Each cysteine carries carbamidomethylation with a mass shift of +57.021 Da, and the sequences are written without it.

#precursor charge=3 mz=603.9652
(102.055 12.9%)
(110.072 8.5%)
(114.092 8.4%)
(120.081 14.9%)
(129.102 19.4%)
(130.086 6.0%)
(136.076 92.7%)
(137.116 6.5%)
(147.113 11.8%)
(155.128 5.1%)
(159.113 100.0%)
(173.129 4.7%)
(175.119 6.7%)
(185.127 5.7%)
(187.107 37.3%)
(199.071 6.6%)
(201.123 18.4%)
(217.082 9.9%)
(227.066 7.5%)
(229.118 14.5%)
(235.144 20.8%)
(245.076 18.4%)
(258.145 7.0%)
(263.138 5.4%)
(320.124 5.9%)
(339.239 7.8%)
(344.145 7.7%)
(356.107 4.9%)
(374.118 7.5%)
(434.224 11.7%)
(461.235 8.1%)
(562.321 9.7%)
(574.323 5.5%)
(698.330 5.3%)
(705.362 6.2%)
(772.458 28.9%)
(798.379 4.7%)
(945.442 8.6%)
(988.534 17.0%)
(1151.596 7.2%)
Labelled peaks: 147.113 y(1)+ +K; 434.224 y(4)+ +GTE; 562.321 y(5)+ +K; 772.458 y(7)+ +PL; 988.534 y(9)+ +SE; 1151.596 y(10)+ +Y; 698.330 y(12)++ +DE; 187.107 b(2)+ +SV; 129.102 y(1)-H2O+; 130.086 y(1)-NH3+; 258.145 y(2)-H2O+; 159.113 a(2)+; 199.071 int. SE-H2O; 201.123 int. VE-CO; 217.082 int. SE; 227.066 int. ED-H2O; 229.118 int. VE; 245.076 int. ED; 339.239 int. PLK; 344.145 int. VED; 356.107 int. EDE-H2O; 374.118 int. EDE; 102.055 imm E; 136.076 imm Y
Candidate peptides:
1) SVVEDEYSEPLKGTEK (prob. 99%)
Calculated monoisotopic mass: 1808.8680 Da; Error: +3.2 ppm; Share of listed intensity explained: 79%; Backbone bonds with an ion: 8 of 15; Protein's organism: Homo sapiens; Residues the ladder does not order: S1-V2, V3-E4, D5-E6, S8-E9, P10-L11, G13-E15

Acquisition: The sample material stems from Homo sapiens. Recorded for this sample: material: breast tumour tissue (FFPE) spiked with super-SILAC mix. The technique used to fragment the peptides was HCD.